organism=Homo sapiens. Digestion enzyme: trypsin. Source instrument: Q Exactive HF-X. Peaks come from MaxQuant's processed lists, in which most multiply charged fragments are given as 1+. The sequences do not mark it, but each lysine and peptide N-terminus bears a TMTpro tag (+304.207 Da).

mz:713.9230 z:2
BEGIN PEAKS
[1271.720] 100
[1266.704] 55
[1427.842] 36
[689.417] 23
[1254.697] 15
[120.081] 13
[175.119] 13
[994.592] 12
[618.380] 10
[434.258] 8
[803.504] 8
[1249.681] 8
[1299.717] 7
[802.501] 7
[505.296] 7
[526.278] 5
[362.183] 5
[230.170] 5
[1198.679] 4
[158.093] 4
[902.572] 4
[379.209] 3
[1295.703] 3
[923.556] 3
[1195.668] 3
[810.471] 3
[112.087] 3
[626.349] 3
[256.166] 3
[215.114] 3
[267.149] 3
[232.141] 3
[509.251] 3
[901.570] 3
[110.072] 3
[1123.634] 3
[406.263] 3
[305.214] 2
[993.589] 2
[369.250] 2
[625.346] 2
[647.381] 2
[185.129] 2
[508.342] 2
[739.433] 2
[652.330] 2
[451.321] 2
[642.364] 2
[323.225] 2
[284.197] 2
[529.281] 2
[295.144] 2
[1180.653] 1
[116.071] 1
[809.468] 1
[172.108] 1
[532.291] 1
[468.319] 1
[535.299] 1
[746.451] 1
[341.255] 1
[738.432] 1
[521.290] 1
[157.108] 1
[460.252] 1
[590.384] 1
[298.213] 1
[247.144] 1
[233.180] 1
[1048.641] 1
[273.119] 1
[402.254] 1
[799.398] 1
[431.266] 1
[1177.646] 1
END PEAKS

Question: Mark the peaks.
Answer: 689.417 is b4, 120.081 is immonium F, 175.119 is y1, 618.380 is b3, 434.258 is b1, 802.501 is b5, 505.296 is b2, 526.278 is y4, 362.183 is y3-NH3, 158.093 is y1-NH3, 379.209 is y3, 112.087 is immonium R-NH3, 256.166 is int ALA, 215.114 is y2-NH3, 232.141 is y2, 509.251 is y4-NH3, 901.570 is b6, 406.263 is a1, 305.214 is cleaved tag, 993.589 is y9, 369.250 is int ALAI, 625.346 is y5, 284.197 is int AIV, 809.468 is y7, 738.432 is y6, 157.108 is y1-H2O, 590.384 is a3, 298.213 is int LAI, 1048.641 is b7, 431.266 is int AIVF

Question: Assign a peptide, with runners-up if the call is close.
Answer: EALAIVFFGR
Probability correct: 0.99
Alternative assignments: none

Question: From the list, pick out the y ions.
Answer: y1, y2, y3, y4, y5, y6, y7 and y9.